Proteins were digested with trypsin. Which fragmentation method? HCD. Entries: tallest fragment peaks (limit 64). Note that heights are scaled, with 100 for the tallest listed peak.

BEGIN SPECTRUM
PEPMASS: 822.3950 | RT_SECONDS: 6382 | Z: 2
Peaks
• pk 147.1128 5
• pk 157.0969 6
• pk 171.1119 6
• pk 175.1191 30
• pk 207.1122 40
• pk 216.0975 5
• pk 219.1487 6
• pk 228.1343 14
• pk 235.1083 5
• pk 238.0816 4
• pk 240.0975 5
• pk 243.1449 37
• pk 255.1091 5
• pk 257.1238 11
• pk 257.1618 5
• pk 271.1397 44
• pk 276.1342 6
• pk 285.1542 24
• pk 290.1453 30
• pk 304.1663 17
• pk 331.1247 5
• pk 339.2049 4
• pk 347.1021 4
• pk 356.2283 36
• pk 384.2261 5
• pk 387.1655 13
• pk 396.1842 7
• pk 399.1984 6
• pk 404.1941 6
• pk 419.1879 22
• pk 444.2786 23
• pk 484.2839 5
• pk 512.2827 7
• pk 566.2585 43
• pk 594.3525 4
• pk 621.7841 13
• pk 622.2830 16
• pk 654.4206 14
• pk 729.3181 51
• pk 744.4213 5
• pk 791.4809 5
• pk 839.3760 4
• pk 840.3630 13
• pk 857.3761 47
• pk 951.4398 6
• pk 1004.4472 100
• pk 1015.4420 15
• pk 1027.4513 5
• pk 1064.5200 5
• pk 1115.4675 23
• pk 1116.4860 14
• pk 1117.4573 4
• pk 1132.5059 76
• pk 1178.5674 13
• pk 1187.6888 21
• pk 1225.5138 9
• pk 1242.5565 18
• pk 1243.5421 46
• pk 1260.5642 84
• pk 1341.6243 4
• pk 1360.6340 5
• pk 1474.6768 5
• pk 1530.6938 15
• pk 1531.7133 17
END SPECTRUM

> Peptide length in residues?
Residue count: 14.

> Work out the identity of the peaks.
- int(GV), 157.0969
- b2, 171.1119
- y1, 175.1191
- b3, 228.1343
- int(QQ), 257.1238
- a4, 257.1618
- int(GGGV), 271.1397
- int(QF), 276.1342
- b4, 285.1542
- y2, 290.1453
- a5, 356.2283
- b5, 384.2261
- int(QQF), 404.1941
- y3, 419.1879
- a6, 484.2839
- b6, 512.2827
- y4, 566.2585
- y9-18^2, 621.7841
- y9-18^2+i, 622.2830
- y5, 729.3181
- y6-18, 839.3760
- y6-17, 840.3630
- y6, 857.3761
- y7, 1004.4472
- y8-17, 1115.4675
- y8, 1132.5059
- y9-18, 1242.5565
- y9-17, 1243.5421
- y9, 1260.5642
- y10-18, 1341.6243
- y13, 1530.6938

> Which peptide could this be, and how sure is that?
IGGGVQQFQYFEDR - 0.99

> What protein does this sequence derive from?
Outer membrane protein beta-barrel domain-containing protein (B9G79_04145, A0A1Z3N5S9, Bdellovibrio bacteriovorus), residues 126 to 139.

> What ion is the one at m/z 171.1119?
The m/z 171.1119 peak is b2, meaning the first 2 residues (IG), charge 1+.

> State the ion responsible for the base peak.
m/z: 1004.4472 | Ion: y7 | Description: the last 7 residues (FQYFEDR), charge 1+